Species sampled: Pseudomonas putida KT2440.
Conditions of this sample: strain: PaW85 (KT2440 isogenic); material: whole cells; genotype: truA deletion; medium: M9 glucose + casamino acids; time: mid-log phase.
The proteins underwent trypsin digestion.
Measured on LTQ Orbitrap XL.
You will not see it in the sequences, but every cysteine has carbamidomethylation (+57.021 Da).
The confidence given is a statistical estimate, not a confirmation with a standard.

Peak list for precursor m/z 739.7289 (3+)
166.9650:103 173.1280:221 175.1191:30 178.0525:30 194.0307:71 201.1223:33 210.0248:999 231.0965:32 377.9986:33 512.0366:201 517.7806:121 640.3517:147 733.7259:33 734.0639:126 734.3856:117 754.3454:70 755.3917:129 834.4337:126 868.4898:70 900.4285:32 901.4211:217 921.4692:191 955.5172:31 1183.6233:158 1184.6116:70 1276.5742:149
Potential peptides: {"LDRGEAILSLDLSGHSLHQR": "low", "LDRGEAILSIDLSGHSLHQR": "low"}
The I/L forms fit the peaks equally well.
Observed mass: 2216.165 Da
Fragment matches, taking the likeliest candidate: 175.1191 (y1) | 201.1223 (a2) | 517.7806 (y9²⁺) | 640.3517 (y5) | 733.7259 (precursor-H2O³⁺) | 734.0639 (precursor-NH3³⁺) | 755.3917 (b7) | 834.4337 (y7) | 868.4898 (b8) | 921.4692 (y8) | 955.5172 (b9) | 1183.6233 (b11)